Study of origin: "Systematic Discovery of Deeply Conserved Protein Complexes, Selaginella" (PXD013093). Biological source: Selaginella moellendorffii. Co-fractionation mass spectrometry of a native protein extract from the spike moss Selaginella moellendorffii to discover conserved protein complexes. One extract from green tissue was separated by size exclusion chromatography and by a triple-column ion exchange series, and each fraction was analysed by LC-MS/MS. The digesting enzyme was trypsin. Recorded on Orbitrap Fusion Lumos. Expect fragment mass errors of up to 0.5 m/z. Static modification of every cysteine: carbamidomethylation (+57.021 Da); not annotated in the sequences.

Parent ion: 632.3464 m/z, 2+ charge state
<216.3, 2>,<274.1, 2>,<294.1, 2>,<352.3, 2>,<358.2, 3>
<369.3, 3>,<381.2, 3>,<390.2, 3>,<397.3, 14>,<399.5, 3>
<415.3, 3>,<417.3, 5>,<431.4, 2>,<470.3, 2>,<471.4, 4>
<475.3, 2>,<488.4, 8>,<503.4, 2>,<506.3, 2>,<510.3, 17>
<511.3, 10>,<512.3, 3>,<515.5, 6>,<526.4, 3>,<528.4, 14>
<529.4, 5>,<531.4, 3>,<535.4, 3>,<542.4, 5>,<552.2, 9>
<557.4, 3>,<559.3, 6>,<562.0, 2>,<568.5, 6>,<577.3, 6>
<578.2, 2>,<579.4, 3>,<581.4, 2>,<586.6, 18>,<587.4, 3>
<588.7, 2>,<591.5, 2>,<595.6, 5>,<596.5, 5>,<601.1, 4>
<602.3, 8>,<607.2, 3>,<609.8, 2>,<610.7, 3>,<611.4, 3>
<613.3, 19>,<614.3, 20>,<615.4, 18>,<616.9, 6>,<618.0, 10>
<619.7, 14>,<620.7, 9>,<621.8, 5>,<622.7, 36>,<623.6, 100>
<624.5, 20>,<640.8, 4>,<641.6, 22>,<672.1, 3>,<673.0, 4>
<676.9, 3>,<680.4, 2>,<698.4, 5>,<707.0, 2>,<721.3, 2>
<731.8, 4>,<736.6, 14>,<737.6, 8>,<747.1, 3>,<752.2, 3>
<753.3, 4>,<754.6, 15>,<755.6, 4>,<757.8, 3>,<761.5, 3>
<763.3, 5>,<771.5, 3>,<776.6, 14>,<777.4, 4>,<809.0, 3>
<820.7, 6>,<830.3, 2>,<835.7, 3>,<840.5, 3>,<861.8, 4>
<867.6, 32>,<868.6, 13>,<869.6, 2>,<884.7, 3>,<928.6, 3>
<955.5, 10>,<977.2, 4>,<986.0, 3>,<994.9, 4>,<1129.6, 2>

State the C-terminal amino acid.
Tyrosine [Y].

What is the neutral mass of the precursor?
Taking the proton mass 1.00728 off the m/z and then multiplying by 2 gives 1262.678 Da.

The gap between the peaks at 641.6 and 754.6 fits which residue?
Here the gap is 113.0, a match for leucine or isoleucine (L/I) with its residue mass of 113.1.

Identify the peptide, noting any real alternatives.
- EDIAVILISQY - 95%

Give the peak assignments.
397.3 → y3 +SQY
510.3 → y4 +I
736.6 → y6 +IL
835.7 → y7 +V
358.2 → b3 +EDI
528.4 → b5 +AV
641.6 → b6 +I
754.6 → b7 +L
867.6 → b8 +I
529.4 → b5 iso1
737.6 → y6 iso1
755.6 → b7 iso1
868.6 → b8 iso1

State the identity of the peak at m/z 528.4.
The peak at m/z 528.4 is the ion b5, which here means the first 5 residues (EDIAV), charge 1+.

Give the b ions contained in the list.
b3, b5, b6, b7 and b8.